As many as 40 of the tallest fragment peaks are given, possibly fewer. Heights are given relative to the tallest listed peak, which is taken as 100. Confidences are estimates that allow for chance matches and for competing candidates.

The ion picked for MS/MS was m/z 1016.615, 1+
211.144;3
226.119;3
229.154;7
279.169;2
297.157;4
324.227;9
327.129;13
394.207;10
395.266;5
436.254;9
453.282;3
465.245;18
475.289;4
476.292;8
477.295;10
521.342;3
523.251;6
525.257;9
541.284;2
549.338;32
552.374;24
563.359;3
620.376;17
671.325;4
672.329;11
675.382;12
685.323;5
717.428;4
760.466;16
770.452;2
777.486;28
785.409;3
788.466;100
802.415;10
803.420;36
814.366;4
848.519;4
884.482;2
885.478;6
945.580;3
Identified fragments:
- y2 +PL, 229.15
- y5 +PLL, 552.37
- y8 +PGA, 777.49
- y9 +A, 848.52
- y10 +P, 945.58
- b5, 394.21
- b6 +A, 465.25
- b8 +PL, 675.38
- b9 +L, 788.47
- y2-H2O, 211.14
- y3-H2O, 324.23
- b9-H2O, 770.45
- a9, 760.47
- int(APG), 226.12
- int(APGA), 297.16
- int(APLL), 395.27
- int(PGAPL), 436.25
- int(PGAPLL), 549.34
Proposed peptides: {"APAPGAPLLPL": "99%"}
Mods: none
Monoisotopic mass: 1015.6066 Da
Cleavages seen: 7 of 10
Protein: Melanotransferrin (MELTF, P08582)
Residues: 714-724
Organism: Homo sapiens

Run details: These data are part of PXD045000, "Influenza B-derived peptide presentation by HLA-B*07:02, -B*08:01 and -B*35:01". The sample was sourced from Homo sapiens. The sample: strain: C1R.B*07:02; material: B-lymphoblastoid cells; genotype: transfected with HLA-B*07:02; treatment: uninfected; extract: HLA class I peptides immunopurified with W6/32 antibody; fraction: pool 7. The analysis was done without digesting the sample with a protease. The experiment used Q Exactive as its mass spectrometer.